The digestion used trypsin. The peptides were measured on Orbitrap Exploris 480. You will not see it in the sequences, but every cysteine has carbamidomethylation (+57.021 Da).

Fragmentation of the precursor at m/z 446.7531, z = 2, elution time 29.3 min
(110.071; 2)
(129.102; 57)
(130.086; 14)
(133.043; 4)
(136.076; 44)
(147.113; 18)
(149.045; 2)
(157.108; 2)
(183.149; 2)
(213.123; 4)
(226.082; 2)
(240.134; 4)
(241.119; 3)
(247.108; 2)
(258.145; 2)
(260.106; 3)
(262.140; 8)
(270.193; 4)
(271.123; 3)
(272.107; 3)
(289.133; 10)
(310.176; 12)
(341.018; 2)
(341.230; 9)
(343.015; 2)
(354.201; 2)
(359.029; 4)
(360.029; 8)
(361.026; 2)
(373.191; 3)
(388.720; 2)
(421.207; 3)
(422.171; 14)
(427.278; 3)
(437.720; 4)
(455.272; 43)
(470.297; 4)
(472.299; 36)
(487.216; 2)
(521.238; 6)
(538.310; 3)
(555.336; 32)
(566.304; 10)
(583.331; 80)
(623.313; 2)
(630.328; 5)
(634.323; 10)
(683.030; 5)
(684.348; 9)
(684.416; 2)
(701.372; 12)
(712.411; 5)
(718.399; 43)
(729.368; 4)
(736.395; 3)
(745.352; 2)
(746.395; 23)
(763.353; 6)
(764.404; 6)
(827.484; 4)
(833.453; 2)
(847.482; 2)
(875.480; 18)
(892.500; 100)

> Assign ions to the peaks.
129.10	y1-H2O
130.09	y1-NH3
136.08	immonium Y
147.11	y1
270.19	b2
310.18	y2
341.23	b3
421.21	y3-NH3
427.28	a4
455.27	b4
555.34	a5
566.30	b5-NH3
583.33	b5
623.31	y5
718.40	a6
729.37	b6-NH3
736.40	y6
746.40	b6
892.50	prec

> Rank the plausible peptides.
RLANQYK
Estimated probability: 99%

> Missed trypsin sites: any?
Number missed: 1, directly after R1.

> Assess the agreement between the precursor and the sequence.
The calculated m/z is 446.7536, so the error is -1.1 ppm.